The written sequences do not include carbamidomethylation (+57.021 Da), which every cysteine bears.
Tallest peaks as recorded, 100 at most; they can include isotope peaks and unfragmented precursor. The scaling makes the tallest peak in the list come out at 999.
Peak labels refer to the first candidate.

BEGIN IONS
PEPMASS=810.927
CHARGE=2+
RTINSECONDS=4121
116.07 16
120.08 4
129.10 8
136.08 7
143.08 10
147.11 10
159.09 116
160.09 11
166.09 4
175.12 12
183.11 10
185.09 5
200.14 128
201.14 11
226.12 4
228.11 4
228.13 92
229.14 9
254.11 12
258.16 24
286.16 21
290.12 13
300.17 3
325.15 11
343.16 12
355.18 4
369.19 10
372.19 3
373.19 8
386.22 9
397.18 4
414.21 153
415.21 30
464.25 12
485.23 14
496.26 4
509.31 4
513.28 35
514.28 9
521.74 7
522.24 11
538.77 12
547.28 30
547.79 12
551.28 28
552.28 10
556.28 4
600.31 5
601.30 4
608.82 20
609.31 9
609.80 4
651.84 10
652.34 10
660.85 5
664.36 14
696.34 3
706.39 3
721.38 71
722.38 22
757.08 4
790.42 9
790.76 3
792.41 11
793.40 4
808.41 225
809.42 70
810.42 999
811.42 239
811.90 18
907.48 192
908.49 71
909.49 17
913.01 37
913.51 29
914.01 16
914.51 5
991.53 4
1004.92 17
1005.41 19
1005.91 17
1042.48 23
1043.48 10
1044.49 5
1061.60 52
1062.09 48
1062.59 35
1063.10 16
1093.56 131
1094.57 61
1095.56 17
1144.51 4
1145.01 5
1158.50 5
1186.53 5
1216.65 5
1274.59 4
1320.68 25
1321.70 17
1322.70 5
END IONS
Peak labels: y_1 (175.12), y_4 (464.25), y_5 (551.28), y_6 (664.36), y_7 (721.38), y_8 (808.41), y_9 (907.48), y_10 (1093.56), y_10++ (547.28), y_12 (1320.68), y_12++ (660.85), y_10-NH3++ (538.77), y_12-H2O++ (651.84), internal NL-CO (200.14), internal NL (228.13), internal WV-CO (258.16), internal WV (286.16), internal LW (300.17), internal WVS-H2O (355.18), internal WVS (373.19), internal NLW (414.21), internal NLWV (513.28), immonium W (159.09), immonium W iso1 (160.09), internal NL-CO iso1 (201.14), internal NL iso1 (229.14), internal NLW iso1 (415.21), y_10++ iso1 (547.79), y_5 iso1 (552.28), y_12-H2O++ iso1 (652.34), y_7 iso1 (722.38), y_8 iso1 (809.42), y_9 iso1 (908.49), y_9 iso2 (909.49), y_10 iso1 (1094.57), y_10 iso2 (1095.56)
Candidate: SGRNLWVSGLSSTTR
Confidence in the match: very strong
Mods: none
Elemental formula: C68H113N23O23
Calculated monoisotopic mass: 1619.8380 Da
Explained intensity: 47%
Bond coverage: 9 of 14
Order taken from the database: S1-R3, N4-L5, S12-T14

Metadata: Sample origin: Homo sapiens. Experimental condition: strain: U2OS; treatment: hydroxyurea; time: 2 h; extract: His10-SUMO-2 conjugate purification (denaturing). Fragment ions were generated by HCD.